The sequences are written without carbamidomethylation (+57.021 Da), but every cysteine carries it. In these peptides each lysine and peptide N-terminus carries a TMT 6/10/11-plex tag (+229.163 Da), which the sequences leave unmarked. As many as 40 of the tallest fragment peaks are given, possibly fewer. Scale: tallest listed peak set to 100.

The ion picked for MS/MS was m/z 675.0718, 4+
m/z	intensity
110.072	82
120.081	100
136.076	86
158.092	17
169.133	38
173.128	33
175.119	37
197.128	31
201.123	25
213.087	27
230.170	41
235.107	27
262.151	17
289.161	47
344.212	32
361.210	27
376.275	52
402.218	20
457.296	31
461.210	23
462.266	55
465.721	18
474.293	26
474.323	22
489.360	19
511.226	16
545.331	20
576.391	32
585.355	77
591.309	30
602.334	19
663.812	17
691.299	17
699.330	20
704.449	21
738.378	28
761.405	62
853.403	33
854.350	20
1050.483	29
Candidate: MIATDPDDTHAYNVADFESLSR [99%]
Modifications: only the fixed ones | Molecular formula: C113[13C]4H178N29[15N]O41S | Theoretical neutral mass: 2696.2591 Da | Organism: Homo sapiens | Neutral mass: 2696.258 Da | Order not shown by the fragments: T4-D5, P6-H10, Y12-A15, S19-L20
Fragment assignments: imm. F at 120.081 | imm. Y at 136.076 | imm. H at 110.072 | b5 at 761.405 | y4 at 462.266 | cleaved tag at 230.170 | y1 at 175.119 | int. SL-CO at 173.128 | y7 at 853.403 | y5 at 591.309 | y6 at 738.378 | int. DP at 213.087 | int. AY at 235.107 | b1 at 361.210 | b2 at 474.293 | int. SL at 201.123 | b3 at 545.331 | b11++ at 699.330 | b10++ at 663.812 | y1-NH3 at 158.092 | y2 at 262.151
Probably co-isolated: NLQPDTSYTVTVVPVYTEGDGGR (4+, m/z 675.09): y3 at 289.161 | b2 at 457.296 | y5 at 461.210 | b3 at 585.355 | y7 at 691.299 | y10 at 1050.483

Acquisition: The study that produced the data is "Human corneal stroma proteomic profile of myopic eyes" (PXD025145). Source species: Homo sapiens. Cross-sectional case-control study comparing the corneal stroma proteome of eyes with low versus high myopia, using lenticules removed during small incision lenticule extraction surgery. Nine eyes per group were pooled into three mixtures per group, labelled with TMT and analysed together in one multiplex split into fractions; key proteins were validated by PRM. Sample conditions: run type: fraction series; material: corneal stroma tissue (surgical lenticule); clinical group: myopia; tmt channels: low myopia (3 pools) and high myopia (3 pools); fraction: fraction 5. Protease for the digest: trypsin. Peptides were fragmented with HCD and the spectra were recorded on Q Exactive.